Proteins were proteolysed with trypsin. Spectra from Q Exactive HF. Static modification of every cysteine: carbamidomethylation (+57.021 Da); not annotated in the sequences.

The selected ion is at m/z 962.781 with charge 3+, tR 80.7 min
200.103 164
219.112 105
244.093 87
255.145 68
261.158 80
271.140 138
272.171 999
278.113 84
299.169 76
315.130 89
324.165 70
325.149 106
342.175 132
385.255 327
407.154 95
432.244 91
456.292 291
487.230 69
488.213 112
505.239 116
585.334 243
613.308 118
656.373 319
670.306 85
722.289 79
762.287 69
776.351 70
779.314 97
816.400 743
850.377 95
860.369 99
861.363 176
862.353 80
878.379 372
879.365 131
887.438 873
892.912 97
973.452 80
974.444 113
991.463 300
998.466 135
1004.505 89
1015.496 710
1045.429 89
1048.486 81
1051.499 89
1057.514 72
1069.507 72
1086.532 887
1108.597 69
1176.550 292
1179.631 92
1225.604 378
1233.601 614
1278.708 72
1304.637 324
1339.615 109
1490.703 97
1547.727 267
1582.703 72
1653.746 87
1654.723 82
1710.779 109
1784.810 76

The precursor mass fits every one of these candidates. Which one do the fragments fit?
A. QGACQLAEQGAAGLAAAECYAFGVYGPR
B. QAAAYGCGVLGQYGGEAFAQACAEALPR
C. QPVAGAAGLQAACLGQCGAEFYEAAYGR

The answer is B. Matched b and y ions by option: 1 for A, 26 for B and 2 for C.

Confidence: 0.99
Annotated peaks:
y2: 272.17
y3: 385.26
y4: 456.29
y5: 585.33
y6: 656.37
y7: 816.40
y8: 887.44
y9: 1015.50
y10: 1086.53
y11: 1233.60
y12: 1304.64
y14: 1490.70
y15: 1547.73
y16: 1710.78
b2: 200.10
b3: 271.14
b4: 342.18
b5: 505.24
b7: 722.29
b8: 779.31
b9: 878.38
b10: 991.46
b11: 1048.49
b12: 1176.55
b13: 1339.62
b16: 1582.70
y2-NH3: 255.15
y9-NH3: 998.47
y10-NH3: 1069.51
b4-H2O: 324.17
b4-NH3: 325.15
b5-H2O: 487.23
b5-NH3: 488.21
b8-NH3: 762.29
b9-H2O: 860.37
b10-H2O: 973.45
b10-NH3: 974.44
internal AF: 219.11
internal GGE: 244.09
internal YGG: 278.11
internal LGQ: 299.17
internal GGEA: 315.13
internal YGGE: 407.15